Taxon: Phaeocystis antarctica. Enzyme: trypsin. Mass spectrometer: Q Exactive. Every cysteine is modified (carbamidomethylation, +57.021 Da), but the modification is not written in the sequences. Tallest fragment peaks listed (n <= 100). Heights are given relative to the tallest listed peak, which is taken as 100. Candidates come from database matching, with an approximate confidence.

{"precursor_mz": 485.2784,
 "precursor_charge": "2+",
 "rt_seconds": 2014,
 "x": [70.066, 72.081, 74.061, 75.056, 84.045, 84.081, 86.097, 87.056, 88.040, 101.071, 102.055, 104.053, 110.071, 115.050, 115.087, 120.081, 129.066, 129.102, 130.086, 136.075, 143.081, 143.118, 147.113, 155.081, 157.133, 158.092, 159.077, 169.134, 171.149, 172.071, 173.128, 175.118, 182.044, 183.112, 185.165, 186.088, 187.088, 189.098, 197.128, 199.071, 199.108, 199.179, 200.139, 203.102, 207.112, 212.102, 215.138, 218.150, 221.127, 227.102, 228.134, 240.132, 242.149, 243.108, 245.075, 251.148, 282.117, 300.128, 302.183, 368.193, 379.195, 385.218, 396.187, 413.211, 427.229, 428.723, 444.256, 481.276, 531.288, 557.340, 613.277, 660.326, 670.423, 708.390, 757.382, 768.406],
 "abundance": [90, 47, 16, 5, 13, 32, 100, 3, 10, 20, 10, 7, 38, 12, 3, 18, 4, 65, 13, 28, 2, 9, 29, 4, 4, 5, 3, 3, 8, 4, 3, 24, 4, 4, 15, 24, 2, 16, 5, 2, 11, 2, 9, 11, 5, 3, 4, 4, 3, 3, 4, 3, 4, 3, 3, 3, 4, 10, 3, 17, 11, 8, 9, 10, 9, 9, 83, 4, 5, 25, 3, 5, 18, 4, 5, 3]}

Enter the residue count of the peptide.
Its length is 10 residues.

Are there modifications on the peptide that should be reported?
No, there is none to report.

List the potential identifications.
1. GGGQLIPTAR [very strong]

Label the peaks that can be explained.
175.12 is y(1) | 444.26 is y(4) | 557.34 is y(5) | 670.42 is y(6) | 115.05 is b(2) | 172.07 is b(3) | 300.13 is b(4) | 413.21 is b(5) | 158.09 is y(1)-NH3 | 427.23 is y(4)-NH3 | 282.12 is b(4)-H2O | 396.19 is b(5)-NH3 | 87.06 is a(2) | 385.22 is a(5) | 243.11 is GGQ internal | 70.07 is immonium P | 74.06 is immonium T | 84.05 is immonium Q-NH3 | 86.10 is immonium L/I | 101.07 is immonium Q

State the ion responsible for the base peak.
m/z 86.097, ion immonium L/I, the immonium ion of leucine or isoleucine.

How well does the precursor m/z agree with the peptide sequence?
The mass error is +2.0 ppm, as the calculated m/z is 485.2774.

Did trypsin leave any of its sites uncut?
Missed sites: 0.